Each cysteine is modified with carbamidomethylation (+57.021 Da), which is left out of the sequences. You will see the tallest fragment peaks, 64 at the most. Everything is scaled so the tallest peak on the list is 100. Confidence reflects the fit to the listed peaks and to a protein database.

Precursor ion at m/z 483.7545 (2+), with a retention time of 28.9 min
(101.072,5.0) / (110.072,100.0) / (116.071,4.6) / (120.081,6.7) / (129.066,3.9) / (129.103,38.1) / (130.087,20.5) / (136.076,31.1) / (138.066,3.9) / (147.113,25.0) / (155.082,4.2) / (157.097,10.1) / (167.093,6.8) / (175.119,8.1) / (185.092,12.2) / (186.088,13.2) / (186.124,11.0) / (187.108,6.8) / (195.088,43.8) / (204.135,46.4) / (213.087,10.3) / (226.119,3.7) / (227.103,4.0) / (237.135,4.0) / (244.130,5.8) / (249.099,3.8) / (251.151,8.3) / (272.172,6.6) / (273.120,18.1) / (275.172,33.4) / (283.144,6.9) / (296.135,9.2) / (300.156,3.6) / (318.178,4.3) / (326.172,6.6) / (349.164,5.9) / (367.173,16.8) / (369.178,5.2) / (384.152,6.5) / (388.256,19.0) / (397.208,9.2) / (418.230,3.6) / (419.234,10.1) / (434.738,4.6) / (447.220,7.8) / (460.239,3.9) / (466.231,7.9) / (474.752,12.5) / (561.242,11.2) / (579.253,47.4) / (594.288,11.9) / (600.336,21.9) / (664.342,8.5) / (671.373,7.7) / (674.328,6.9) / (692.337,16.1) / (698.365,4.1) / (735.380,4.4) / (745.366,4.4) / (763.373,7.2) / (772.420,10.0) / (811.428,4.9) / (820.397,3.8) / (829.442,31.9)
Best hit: HGTAPDIAGK
Reliability: very strong
Mods: none
Calculated mass: 965.4930 Da
From protein: Isocitrate dehydrogenase [NAD] subunit alpha, mitochondrial (IDH3A, P50213)
Order taken from the database: P5-D6
Marked peaks:
147.113: y1
204.135: y2
275.172: y3
388.256: y4
600.336: y6
671.373: y7
772.420: y8
829.442: y9
195.088: b2
296.135: b3
367.173: b4
579.253: b6
692.337: b7
763.373: b8
820.397: b9
129.103: y1-H2O
130.087: y1-NH3
186.124: y2-H2O
187.108: y2-NH3
811.428: y9-H2O
349.164: b4-H2O
561.242: b6-H2O
674.328: b7-H2O
745.366: b8-H2O
167.093: a2
664.342: a7
735.380: a8
474.752: parent-H2O++
101.072: internal AG-CO
129.066: internal AG
185.092: internal PD-CO
213.087: internal PD
300.156: internal DIA
326.172: internal PDI
397.208: internal APDI
110.072: imm(H)

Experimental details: Species of origin: Homo sapiens. Fragmentation by HCD.